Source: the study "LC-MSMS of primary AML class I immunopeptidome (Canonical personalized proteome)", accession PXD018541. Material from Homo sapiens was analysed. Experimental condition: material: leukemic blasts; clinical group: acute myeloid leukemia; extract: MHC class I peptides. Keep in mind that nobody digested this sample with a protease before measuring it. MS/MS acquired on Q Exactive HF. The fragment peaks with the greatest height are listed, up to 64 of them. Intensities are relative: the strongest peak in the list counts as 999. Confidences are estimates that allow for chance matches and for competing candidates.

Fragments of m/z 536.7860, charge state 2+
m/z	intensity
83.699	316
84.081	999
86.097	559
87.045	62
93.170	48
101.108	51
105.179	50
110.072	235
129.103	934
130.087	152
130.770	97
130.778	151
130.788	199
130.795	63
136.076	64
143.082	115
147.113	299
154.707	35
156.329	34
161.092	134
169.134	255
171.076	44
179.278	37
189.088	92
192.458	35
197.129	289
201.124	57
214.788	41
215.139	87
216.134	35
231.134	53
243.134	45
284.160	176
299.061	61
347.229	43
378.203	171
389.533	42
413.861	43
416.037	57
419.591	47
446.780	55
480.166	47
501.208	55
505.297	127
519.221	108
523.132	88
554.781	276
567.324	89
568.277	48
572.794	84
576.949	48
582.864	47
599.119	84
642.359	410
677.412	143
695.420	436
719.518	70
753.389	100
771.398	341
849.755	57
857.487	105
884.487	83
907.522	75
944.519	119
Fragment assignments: 147.113: y1, 347.229: y3, 505.297: y5, 642.359: y6, 771.398: y7, 884.487: y8, 189.088: b2, 568.277: b5, 129.103: y1-H2O, 130.087: y1-NH3, 753.389: y7-H2O, 171.076: b2-H2O, 284.160: b3-H2O, 161.092: a2, 84.081: imm. K-NH3, 86.097: imm. L/I, 101.108: imm. K, 110.072: imm. H
Shortlist:
1) STLEHGTSLK (prob. 99%)
Modifications: none | Calculated mass: 1071.5560 Da | Precursor mass error: +1.3 ppm | Intensity explained: 51% | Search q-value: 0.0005 | Protein: Nuclear receptor coactivator 7 (NCOA7, Q8NI08) | Position in protein: 809-818 | Organism: Homo sapiens